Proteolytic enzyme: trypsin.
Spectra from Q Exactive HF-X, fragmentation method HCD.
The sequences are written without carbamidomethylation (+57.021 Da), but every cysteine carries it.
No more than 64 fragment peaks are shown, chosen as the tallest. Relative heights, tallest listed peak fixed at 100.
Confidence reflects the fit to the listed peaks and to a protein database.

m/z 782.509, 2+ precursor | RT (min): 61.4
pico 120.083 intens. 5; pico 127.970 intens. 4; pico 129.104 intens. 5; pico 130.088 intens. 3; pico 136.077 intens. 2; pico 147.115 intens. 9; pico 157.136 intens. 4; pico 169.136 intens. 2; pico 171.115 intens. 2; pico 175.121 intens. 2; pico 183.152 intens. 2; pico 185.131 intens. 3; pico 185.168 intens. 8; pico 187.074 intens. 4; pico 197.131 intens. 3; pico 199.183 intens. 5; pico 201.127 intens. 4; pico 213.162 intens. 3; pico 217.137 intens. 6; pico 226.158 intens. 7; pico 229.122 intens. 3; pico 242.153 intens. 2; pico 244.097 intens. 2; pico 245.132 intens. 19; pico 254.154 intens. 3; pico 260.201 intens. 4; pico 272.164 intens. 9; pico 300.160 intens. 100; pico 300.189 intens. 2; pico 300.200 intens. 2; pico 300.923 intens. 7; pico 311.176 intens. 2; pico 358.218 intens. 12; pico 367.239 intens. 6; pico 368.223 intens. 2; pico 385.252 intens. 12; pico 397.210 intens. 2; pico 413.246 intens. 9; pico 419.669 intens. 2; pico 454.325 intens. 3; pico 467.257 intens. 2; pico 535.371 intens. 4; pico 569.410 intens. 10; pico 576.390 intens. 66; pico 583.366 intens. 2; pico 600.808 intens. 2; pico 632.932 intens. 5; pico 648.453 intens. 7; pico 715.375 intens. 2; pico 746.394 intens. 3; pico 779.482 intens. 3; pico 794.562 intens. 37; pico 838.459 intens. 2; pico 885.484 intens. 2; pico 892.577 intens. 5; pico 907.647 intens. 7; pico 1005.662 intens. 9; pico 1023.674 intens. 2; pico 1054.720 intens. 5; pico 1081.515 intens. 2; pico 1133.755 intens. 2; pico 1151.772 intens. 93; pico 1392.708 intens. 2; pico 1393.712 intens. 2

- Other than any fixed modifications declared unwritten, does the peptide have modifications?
  No, there is none to report.

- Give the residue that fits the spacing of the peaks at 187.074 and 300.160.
  Observed 113.086, residue mass 113.084, matched to leucine or isoleucine (L/I).

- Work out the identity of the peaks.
  147.115 (y1 +K) | 260.201 (y2 +L) | 569.410 (y5 +PVL) | 794.562 (y7 +PK) | 907.647 (y8 +L) | 454.325 (y8(2+)) | 1054.720 (y9 +F) | 1151.772 (y10 +P) | 576.390 (y10(2+)) | 632.932 (y11(2+) +I) | 187.074 (b2 +AD) | 300.160 (b3 +L) | 413.246 (b4 +I) | 129.104 (y1-H2O) | 130.088 (y1-NH3) | 272.164 (a3) | 385.252 (a4) | 169.136 (internal PV-CO) | 185.168 (internal VL-CO) | 197.131 (internal PV) | 201.127 (internal DL-CO) | 213.162 (internal VL) | 217.137 (internal PF-CO) | 226.158 (internal PK) | 229.122 (internal DL) | 245.132 (internal PF) | 358.218 (internal IPF) | 535.371 (internal PKPVL) | 583.366 (internal PFLPK) | 648.453 (internal PKPVLL) | 120.083 (Imm-F)

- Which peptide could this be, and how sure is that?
    ADLIPFLPKPVLLK 99%

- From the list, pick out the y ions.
  y1, y2, y5, y7, y8, y9, y10 and y11.

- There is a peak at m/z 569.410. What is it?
  What appears at m/z 569.410 is y5, namely the last 5 residues (PVLLK), charge 1+.